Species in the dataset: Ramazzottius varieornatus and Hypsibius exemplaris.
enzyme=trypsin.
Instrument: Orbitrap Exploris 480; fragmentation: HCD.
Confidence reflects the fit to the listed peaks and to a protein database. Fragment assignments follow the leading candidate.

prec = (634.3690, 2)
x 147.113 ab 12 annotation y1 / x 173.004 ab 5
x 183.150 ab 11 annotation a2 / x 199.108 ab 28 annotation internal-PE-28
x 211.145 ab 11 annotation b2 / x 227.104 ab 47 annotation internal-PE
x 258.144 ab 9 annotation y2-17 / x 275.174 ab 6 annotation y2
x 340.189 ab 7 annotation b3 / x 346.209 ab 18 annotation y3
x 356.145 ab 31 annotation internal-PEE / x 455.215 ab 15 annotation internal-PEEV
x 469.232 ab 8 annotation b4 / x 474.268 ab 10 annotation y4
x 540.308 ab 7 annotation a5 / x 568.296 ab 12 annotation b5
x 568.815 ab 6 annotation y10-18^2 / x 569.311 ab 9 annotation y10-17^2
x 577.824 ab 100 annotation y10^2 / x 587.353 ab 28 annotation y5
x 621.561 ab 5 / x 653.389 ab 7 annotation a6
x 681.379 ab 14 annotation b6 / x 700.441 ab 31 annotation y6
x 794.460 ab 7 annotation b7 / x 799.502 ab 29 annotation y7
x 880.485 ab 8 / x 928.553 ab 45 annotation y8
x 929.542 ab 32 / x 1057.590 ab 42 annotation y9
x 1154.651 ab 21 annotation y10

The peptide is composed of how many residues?
Peptide length = 11 residues.

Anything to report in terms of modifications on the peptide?
Nope.

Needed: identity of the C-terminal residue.
It is lysine (K).

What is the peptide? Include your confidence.
IPEEVLLQAQK
Confidence in the match: almost certain, 99%
Runners-up: -